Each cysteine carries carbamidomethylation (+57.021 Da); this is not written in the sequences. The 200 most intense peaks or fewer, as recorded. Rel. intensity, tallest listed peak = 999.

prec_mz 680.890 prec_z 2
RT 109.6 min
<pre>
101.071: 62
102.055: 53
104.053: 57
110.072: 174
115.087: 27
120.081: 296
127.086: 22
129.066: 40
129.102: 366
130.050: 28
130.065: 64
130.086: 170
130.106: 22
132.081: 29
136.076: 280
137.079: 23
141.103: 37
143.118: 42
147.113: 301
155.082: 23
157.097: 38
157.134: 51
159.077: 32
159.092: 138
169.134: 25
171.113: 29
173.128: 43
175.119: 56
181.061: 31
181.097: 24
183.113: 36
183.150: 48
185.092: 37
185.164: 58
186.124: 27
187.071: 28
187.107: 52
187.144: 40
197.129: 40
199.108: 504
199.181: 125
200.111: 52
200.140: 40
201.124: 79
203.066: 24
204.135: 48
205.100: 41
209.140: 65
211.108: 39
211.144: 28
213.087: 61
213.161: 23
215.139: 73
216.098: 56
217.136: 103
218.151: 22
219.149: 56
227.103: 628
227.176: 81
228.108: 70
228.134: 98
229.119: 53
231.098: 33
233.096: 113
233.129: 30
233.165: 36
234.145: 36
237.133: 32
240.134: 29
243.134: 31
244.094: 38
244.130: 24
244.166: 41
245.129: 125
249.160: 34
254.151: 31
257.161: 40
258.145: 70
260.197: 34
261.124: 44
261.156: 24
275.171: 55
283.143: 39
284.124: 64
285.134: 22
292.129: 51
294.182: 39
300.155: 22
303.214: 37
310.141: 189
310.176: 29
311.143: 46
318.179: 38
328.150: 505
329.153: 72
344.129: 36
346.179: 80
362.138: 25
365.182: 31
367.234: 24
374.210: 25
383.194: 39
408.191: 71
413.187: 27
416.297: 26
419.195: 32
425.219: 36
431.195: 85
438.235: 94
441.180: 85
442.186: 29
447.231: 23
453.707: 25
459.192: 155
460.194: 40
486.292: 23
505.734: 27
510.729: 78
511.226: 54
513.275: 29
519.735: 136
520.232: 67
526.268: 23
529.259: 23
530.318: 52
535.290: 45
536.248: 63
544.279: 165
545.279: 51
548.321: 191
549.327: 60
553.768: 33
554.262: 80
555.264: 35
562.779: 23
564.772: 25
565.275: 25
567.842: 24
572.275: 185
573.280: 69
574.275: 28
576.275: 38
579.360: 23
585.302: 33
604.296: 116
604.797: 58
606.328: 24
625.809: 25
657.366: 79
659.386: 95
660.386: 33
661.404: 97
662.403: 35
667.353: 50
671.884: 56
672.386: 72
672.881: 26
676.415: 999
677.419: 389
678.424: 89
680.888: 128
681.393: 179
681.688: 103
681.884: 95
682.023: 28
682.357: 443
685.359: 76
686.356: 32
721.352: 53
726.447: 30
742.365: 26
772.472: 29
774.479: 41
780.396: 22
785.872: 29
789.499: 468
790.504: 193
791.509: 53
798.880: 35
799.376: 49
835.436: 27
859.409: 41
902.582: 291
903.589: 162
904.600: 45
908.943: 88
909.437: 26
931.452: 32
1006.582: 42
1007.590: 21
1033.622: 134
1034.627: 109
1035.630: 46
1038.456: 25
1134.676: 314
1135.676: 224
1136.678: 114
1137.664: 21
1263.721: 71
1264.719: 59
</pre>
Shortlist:
* PETMLLPYLRK	confident
Formula: C63H105N15O16S | Monoisotopic mass: 1359.7584 Da | Protein match: Aldehyde oxidase (AOX1, Q06278) | Protein's organism: Homo sapiens
Matched peaks: 147.113 = y1 +K, 303.214 = y2 +R, 416.297 = y3 +L, 579.360 = y4 +Y, 676.415 = y5 +P, 789.499 = y6 +L, 902.582 = y7 +L, 1033.622 = y8 +M, 1134.676 = y9 +T, 567.842 = y9 2+, 1263.721 = y10 +E, 227.103 = b2 +PE, 328.150 = b3 +T, 459.192 = b4 +M, 572.275 = b5 +L, 685.359 = b6 +L, 129.102 = y1-H2O, 130.086 = y1-NH3, 659.386 = y5-NH3, 772.472 = y6-NH3, 310.141 = b3-H2O, 441.180 = b4-H2O, 554.262 = b5-H2O, 667.353 = b6-H2O, 199.108 = a2, 300.155 = a3, 431.195 = a4, 544.279 = a5, 657.366 = a6, 671.884 = p-H2O 2+, 680.888 = p 2+, 183.150 = LP-CO internal, 199.181 = LL-CO internal, 205.100 = TM-CO internal, 211.144 = LP internal, 213.087 = ET-H2O internal, 227.176 = LL internal, 231.098 = ET internal, 233.096 = TM internal, 233.129 = PY-CO internal, 261.124 = PY internal, 344.129 = ETM-H2O internal, 346.179 = TML internal, 362.138 = ETM internal, 374.210 = LPY internal, 102.055 = immonium E, 104.053 = immonium M, 136.076 = immonium Y, 137.079 = immonium Y M+1, 200.111 = a2 M+1, 228.108 = b2 M+1, 311.143 = b3-H2O M+1, 329.153 = b3 M+1, 442.186 = b4-H2O M+1, 460.194 = b4 M+1, 545.279 = a5 M+1, 555.264 = b5-H2O M+1, 573.280 = b5 M+1, 660.386 = y5-NH3 M+1, 672.386 = p-H2O 2+ M+1, 677.419 = y5 M+1, 678.424 = y5 M+2, 681.393 = p 2+ M+1, 790.504 = y6 M+1, 791.509 = y6 M+2, 903.589 = y7 M+1, 904.600 = y7 M+2, 1034.627 = y8 M+1, 1035.630 = y8 M+2, 1135.676 = y9 M+1, 1136.678 = y9 M+2, 1264.719 = y10 M+1

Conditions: This sample is of Homo sapiens origin. Experimental condition: method: Q Exactive, LC-MS/MS. The experiment used HCD for fragmentation.